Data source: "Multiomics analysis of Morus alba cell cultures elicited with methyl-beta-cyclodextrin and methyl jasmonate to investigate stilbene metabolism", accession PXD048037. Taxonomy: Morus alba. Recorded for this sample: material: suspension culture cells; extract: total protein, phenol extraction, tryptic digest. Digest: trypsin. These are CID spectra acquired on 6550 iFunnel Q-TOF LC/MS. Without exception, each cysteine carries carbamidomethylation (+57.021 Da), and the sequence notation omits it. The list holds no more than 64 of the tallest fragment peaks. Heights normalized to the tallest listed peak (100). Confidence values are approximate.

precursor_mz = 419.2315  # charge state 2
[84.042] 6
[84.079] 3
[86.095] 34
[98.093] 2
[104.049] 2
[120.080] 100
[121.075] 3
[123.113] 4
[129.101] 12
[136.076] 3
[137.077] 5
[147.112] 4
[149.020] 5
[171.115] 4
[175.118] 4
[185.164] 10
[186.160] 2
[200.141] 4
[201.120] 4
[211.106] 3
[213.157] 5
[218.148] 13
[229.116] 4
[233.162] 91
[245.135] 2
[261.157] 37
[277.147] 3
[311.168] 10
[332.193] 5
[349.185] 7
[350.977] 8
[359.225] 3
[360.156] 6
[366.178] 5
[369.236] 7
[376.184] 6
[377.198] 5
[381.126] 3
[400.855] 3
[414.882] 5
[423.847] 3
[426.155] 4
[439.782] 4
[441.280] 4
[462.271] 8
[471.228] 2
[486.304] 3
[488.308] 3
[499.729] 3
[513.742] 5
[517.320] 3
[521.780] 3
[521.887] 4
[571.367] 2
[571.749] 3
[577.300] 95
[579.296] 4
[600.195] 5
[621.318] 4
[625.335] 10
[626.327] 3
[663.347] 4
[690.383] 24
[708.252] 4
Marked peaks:
147.112 → y1
218.148 → y2
349.185 → y3
462.271 → y4
577.300 → y5
690.383 → y6
261.157 → b2
376.184 → b3
129.101 → y1-H2O
201.120 → y2-NH3
233.162 → a2
229.116 → internal-LD
360.156 → internal-DLM
84.079 → imm K-NH3
86.095 → imm L/I
120.080 → imm F
First choice: FLDLMAK
Estimated confidence: 0.99
Modifications: none
Chemical formula: C39H64N8O10S
Mass error: +2.2 ppm
Backbone bonds with an ion: 6 of 6
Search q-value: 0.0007
Stretches of unproven order: none